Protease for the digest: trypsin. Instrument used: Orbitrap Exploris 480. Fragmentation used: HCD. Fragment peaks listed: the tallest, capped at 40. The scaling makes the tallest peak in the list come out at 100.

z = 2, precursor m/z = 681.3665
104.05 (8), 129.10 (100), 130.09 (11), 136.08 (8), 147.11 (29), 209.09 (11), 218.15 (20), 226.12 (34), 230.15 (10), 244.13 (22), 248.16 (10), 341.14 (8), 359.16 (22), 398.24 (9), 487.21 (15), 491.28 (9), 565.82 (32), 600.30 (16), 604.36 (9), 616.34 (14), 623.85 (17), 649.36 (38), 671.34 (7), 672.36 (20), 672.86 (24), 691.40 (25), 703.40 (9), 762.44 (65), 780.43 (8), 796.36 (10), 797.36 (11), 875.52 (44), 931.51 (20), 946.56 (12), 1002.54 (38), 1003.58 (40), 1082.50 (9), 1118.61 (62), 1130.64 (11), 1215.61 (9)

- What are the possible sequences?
  DKN[Deamidated]GAIASLSSVAK
Chance of being right: 99%
Lower-ranked matches: nothing close

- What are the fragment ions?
  147.11 is y1, 218.15 is y2, 491.28 is y5, 691.40 is y7, 762.44 is y8, 875.52 is y9, 946.56 is y10, 1003.58 is y11, 1118.61 is y12, 623.85 is y13++, 244.13 is b2, 359.16 is b3, 487.21 is b5, 600.30 is b6, 671.34 is b7, 1215.61 is b13, 129.10 is y1-H2O, 130.09 is y1-NH3, 226.12 is b2-H2O, 341.14 is b3-H2O, 672.36 is p-H2O++, 672.86 is p-NH3++

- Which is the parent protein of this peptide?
  Formate acetyltransferase (BT_4738, Q89YJ3, Bacteroides thetaiotaomicron), residues 628 to 641; the same sequence is also encoded elsewhere (other genes: 3).

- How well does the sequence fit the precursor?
  -1.0 ppm, based on a calculated m/z of 681.3672.